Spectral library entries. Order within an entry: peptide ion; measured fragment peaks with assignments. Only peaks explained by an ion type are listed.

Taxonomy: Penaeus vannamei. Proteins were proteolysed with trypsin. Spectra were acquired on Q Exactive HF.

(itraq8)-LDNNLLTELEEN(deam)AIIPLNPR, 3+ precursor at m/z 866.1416
[102.055,438] (immonium E)
[175.119,445] (y1)
[272.171,245] (y2)
[300.156,235] (N(deam)AI internal)
[418.290,195] (b1)
[533.319,173] (b2)
[596.353,999] (y5)
[709.437,390] (y6)
[761.405,295] (b4)
[822.523,316] (y7)
[874.486,374] (b5)
[893.562,166] (y8)
[987.568,290] (b6)
[1008.584,172] (y9)
[1032.557,221] (y18^2+)
[1217.669,293] (b8)
ID confidence: very strong, 98%

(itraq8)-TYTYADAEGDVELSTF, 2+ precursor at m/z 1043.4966
[136.076,999] (immonium Y)
[166.086,317] (y1)
[267.133,342] (y2)
[406.260,373] (b1)
[569.318,309] (b2)
[670.369,381] (b3)
[833.431,480] (b4)
[904.471,519] (b5)
[1019.495,769] (b6)
[1090.529,561] (b7)
[1219.570,318] (b8)
[1391.614,659] (b10)
ID confidence: very strong, 99%

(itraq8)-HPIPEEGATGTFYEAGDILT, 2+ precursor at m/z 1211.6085
[110.072,75] (immonium H)
[136.076,227] (immonium Y)
[215.139,73] (y2-H2O)
[227.175,68] (IL internal)
[233.150,72] (y2)
[244.093,120] (AGD internal)
[265.118,66] (YE-CO internal)
[283.144,106] (FY-CO internal)
[286.139,119] (GDI internal)
[293.113,191] (YE internal)
[311.139,84] (FY internal)
[357.179,106] (AGDI internal)
[364.150,93] (YEA internal)
[373.134,96] (EAGD internal)
[539.320,128] (b2)
[624.409,213] (a3)
[638.337,100] (b10-H2O^2+)
[647.339,130] (b10^2+)
[652.403,999] (b3)
[688.857,798] (b11-H2O^2+)
[697.862,294] (b11^2+)
[762.392,239] (b12-H2O^2+)
[771.399,159] (b12^2+)
[852.929,101] (b13^2+)
[878.501,74] (b5)
[917.451,187] (b14^2+)
[952.970,73] (b15^2+)
[1007.547,102] (b6)
[1038.993,178] (b17^2+)
[1135.602,181] (b8)
[1218.638,68] (b9-H2O)
[1236.651,71] (b9)
[1376.703,79] (b11-H2O)
[1394.721,65] (b11)
[1541.788,91] (b12)
ID confidence: very strong, 99%

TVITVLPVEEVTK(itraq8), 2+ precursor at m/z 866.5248
[173.128,363] (a2)
[201.123,802] (b2)
[296.196,365] (b3-H2O)
[314.207,334] (b3)
[397.247,727] (b4-H2O)
[415.254,291] (b4)
[451.314,888] (y1)
[455.214,153] (PVEE internal)
[496.313,567] (b5-H2O)
[514.327,115] (b5)
[552.365,393] (y2)
[554.285,102] (PVEEV internal)
[651.434,154] (y3)
[780.476,141] (y4)
[909.518,130] (y5)
[1105.639,999] (y7)
[1218.725,223] (y8)
ID confidence: very strong, 99%